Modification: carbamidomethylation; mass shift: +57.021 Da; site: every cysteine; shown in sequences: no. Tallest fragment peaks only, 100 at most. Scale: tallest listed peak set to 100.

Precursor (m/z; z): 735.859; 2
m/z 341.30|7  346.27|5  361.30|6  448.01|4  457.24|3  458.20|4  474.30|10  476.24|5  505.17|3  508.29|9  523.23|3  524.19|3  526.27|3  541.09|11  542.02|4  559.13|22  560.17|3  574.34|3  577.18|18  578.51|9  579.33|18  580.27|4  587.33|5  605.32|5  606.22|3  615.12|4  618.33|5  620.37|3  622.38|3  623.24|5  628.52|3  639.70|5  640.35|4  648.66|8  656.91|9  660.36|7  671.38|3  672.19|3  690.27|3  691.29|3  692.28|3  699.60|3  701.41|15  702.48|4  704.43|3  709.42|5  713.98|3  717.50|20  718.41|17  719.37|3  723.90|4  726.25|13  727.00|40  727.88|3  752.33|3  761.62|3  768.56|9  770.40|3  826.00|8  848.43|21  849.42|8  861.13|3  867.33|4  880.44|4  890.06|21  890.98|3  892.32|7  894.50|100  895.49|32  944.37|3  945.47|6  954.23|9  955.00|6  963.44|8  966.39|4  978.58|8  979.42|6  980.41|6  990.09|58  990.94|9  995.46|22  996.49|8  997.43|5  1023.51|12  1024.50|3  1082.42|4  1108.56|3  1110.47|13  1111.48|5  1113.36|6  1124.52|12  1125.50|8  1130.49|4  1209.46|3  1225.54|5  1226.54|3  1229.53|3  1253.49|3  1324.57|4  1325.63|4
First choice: SSADSEPAFAFTLK (99%)
Cleavages seen: 8 of 13 | Measured neutral mass: 1469.703 Da | Residues the ladder does not order: S1-A3, D4-S5, P7-A8, T12-L13
Peaks accounted for:
* 361.30 = y3
* 508.29 = y4
* 579.33 = y5
* 726.25 = y6
* 894.50 = y8
* 1023.51 = y9
* 1225.54 = y11
* 577.18 = b6
* 892.32 = b9
* 963.44 = b10
* 1324.57 = b13
* 559.13 = b6-H2O
* 945.47 = b10-H2O
* 1082.42 = a11
* 1110.47 = b11 or y10
* 727.00 = precursor-H2O 2+
* 580.27 = y5 isotope
* 895.49 = y8 isotope
* 1024.50 = y9 isotope
* 1226.54 = y11 isotope
* 1325.63 = b13 isotope

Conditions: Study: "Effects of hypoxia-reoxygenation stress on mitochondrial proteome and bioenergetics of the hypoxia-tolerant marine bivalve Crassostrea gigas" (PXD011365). Sample origin: Magallana gigas. Sample conditions: material: gill mitochondria; extract: phosphoprotein-enriched mitochondrial proteins. Enzyme used for proteolysis: trypsin. Fragment masses are of low resolution, good to about 0.5 m/z.